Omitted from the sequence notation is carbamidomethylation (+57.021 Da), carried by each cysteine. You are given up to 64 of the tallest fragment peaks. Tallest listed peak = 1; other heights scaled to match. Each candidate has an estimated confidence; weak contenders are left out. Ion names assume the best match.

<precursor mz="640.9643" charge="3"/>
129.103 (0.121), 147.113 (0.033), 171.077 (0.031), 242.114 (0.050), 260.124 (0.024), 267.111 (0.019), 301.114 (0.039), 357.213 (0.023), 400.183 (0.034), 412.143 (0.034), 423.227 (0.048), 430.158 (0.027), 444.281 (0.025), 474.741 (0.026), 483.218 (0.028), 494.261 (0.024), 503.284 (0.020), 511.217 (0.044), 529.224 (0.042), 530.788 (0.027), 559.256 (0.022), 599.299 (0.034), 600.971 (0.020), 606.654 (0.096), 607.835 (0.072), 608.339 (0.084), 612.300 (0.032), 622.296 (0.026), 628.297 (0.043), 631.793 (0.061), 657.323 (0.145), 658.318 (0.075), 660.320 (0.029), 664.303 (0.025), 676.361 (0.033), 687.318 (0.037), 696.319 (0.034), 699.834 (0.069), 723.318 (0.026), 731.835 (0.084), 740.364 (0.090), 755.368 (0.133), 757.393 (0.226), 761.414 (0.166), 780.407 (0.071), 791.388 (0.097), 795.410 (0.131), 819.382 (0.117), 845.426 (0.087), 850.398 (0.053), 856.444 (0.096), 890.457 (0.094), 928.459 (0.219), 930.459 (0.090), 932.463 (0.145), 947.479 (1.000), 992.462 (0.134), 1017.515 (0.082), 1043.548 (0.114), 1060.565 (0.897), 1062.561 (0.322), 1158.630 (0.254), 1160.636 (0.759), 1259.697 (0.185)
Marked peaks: y(1)-H2O at 129.10, y(1) at 147.11, b(2)-H2O at 171.08, b(3)-H2O at 242.11, b(3) at 260.12, y(3) at 423.23, y(4) at 494.26, y(11)(2+) at 631.79, y(12)-H2O(2+) at 687.32, y(12)(2+) at 696.32, y(13)-CH4SO(2+) at 699.83, y(13)-NH3(2+) at 723.32, y(13)(2+) at 731.84, y(6) at 740.36, y(8)-CH4SO at 928.46, y(8) at 992.46
Ranked matches:
  TSAAQAEGNVHDM[+15.9949]VAFEK: 0.90
Elemental formula: C80H125N23O30S | Calculated monoisotopic mass: 1919.8683 Da | Backbone bonds with an ion: 9 of 17 | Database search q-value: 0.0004 | Observed mass: 1919.871 Da | Order not fixed by the main ion series: T1-A3, A4-Q5, G8-V10, H11-D12, M13-V14, F16-E17

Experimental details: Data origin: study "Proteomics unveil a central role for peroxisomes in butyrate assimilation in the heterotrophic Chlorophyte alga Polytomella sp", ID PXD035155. organism=Polytomella sp. SAG 198.80. The study asks which metabolic pathways let the non-photosynthetic green alga Polytomella sp. assimilate butyrate, a volatile fatty acid found in dark fermentation effluents. Cells were grown on acetate or butyrate at 1 gC/L, sampled in exponential phase and compared by label-free quantitative proteomics, with three biological replicates per carbon source. Recorded for this sample: strain: SAG 198.80; material: cells; medium: HAP medium with acetate (1 gC/L); time: exponential growth phase. Proteolysis: trypsin. Spectrometer: Q Exactive HF.